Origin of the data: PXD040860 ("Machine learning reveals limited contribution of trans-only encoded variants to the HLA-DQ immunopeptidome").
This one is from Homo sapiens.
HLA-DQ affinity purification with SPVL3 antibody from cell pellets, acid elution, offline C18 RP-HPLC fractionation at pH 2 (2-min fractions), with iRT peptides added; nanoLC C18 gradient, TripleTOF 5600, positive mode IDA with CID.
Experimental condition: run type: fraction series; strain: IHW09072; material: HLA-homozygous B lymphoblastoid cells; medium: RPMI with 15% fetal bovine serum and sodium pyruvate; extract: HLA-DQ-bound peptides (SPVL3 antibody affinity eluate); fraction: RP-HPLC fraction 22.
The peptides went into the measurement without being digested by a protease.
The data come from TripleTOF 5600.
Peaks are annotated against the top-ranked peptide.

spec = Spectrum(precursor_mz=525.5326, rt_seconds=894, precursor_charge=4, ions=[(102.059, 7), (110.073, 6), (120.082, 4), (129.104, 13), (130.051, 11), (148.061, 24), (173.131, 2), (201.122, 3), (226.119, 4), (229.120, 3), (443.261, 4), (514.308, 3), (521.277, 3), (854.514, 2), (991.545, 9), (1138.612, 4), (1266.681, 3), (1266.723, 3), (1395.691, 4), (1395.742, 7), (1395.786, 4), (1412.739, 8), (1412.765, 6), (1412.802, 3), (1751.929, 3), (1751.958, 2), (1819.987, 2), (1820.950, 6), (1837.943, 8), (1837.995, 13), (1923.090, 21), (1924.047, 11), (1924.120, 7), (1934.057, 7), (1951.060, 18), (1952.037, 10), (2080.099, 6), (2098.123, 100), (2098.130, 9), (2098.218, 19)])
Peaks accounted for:
110.073,immonium H
120.082,immonium F
130.051,y1-H2O
148.061,y1
443.261,b4
514.308,b5
521.277,p-NH3++++
854.514,b8
1266.681,b11
1395.742,b12
1751.958,b15
1820.950,b16-H2O
1934.057,b17-H2O
1952.037,b17
Likeliest peptide: ADKKAVIQHFQEKVESLE (prob. 90%)
PTMs: none
Chemical formula: C93H151N25O30
Mass error: -2.2 ppm
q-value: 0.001
Protein: Amyloid-beta precursor protein (APP, P05067)
Residues: 426-443
Order not shown by the fragments: A1-K4, V6-Q8, H9-Q11, K13-E15, S16-L17